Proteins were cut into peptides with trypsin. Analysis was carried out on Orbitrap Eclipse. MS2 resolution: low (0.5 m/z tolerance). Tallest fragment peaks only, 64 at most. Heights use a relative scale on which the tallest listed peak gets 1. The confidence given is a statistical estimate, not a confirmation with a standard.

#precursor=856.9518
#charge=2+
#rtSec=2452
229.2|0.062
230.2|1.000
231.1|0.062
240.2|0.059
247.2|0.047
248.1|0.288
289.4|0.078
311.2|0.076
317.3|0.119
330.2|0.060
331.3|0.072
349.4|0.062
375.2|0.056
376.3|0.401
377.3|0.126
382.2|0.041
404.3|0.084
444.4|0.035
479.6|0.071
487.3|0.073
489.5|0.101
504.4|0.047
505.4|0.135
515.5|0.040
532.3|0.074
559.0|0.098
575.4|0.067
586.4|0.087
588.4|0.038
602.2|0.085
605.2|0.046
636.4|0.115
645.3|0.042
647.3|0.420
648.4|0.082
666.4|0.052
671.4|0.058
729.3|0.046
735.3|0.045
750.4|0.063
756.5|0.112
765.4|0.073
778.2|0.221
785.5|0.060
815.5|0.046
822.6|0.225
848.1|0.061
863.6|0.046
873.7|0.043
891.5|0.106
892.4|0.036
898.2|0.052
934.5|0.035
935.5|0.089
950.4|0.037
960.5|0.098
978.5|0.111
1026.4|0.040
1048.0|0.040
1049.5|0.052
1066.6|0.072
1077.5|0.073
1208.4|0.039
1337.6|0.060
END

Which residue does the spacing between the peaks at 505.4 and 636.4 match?
Observed difference: 131.0. Matching residue: methionine (M). Residue mass: 131.0.

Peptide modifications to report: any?
Reportable modification: yes; a TMT 6/10/11-plex tag on the N-terminus and a TMT 6/10/11-plex tag on K11.

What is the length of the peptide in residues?
The peptide is 11 residues long.

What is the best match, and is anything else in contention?
- [+229.1629]-SSQDMLSVMEK[+229.1629] | 0.99

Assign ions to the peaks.
m/z 289.4: a1+
m/z 317.3: b1+
m/z 376.3: y1+ or a2+
m/z 404.3: b2+
m/z 487.3: y2-H2O+
m/z 504.4: a3+
m/z 505.4: y2+
m/z 532.3: b3+
m/z 636.4: y3+
m/z 647.3: b4+
m/z 648.4: b4+ 13C
m/z 735.3: y4+
m/z 750.4: a5+
m/z 822.6: y5+
m/z 848.1: p-H2O++
m/z 891.5: b6+
m/z 892.4: b6+ 13C
m/z 935.5: y6+
m/z 960.5: b7-H2O+
m/z 978.5: b7+
m/z 1066.6: y7+
m/z 1077.5: b8+
m/z 1337.6: b10+